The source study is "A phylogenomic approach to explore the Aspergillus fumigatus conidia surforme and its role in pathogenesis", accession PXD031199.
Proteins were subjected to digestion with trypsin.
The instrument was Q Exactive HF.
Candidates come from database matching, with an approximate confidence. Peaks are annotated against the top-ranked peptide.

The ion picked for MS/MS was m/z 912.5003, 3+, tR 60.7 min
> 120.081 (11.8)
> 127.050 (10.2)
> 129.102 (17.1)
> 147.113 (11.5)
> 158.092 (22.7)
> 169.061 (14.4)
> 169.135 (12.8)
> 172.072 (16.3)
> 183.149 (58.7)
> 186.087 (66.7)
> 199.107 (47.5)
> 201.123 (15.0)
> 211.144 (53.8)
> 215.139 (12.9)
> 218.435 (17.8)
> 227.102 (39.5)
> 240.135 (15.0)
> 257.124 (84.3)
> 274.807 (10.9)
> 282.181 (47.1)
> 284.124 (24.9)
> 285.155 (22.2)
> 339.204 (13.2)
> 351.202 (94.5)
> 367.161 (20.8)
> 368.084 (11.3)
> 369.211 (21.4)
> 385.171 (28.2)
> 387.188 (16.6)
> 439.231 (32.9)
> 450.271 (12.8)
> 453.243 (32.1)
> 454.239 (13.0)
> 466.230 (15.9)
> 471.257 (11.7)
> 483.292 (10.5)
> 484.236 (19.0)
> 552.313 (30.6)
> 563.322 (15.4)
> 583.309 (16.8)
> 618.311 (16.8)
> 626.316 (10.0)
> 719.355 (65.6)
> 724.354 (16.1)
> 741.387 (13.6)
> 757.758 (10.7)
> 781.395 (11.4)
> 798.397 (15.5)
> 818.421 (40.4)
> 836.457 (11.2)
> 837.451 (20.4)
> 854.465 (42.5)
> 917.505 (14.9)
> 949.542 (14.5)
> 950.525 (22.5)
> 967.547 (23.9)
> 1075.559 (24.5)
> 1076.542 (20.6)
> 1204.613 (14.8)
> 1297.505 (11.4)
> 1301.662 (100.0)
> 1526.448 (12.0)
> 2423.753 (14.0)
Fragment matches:
ion	m/z
y1	147.113
y5	618.311
y6	719.355
y7	818.421
y8	917.505
y10	1075.559
y11	1204.613
y12	1301.662
y16++	836.457
b2	186.087
b3	257.124
b5	471.257
b8	741.387
b9	854.465
b10	967.547
y1-H2O	129.102
y3-H2O	387.188
b2-NH3	169.061
b5-H2O	453.243
b6-H2O	552.313
b8-NH3	724.354
b9-NH3	837.451
b10-H2O	949.542
b10-NH3	950.525
a2	158.092
int. GN	172.072
int. LP-CO	183.149
int. PE-CO	199.107
int. TV	201.123
int. LP	211.144
int. LT	215.139
int. PE	227.102
int. PLA	282.181
int. PEG	284.124
int. GNI	285.155
int. PLAS	369.211
int. PEGT	385.171
int. PEGTV	484.236
int. PEGTVV	583.309
Call: NAALTVGNILPLASVPEGTVVTNVEEK (confidence 0.99)
Molecular formula: C120H203N31O41; Mass error: +1.4 ppm; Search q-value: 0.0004; Precursor neutral mass: 2734.479 Da; Order taken from the database: N1-A2, L4-T5, V6-N8, L12-V15, G18-T19, N23-E26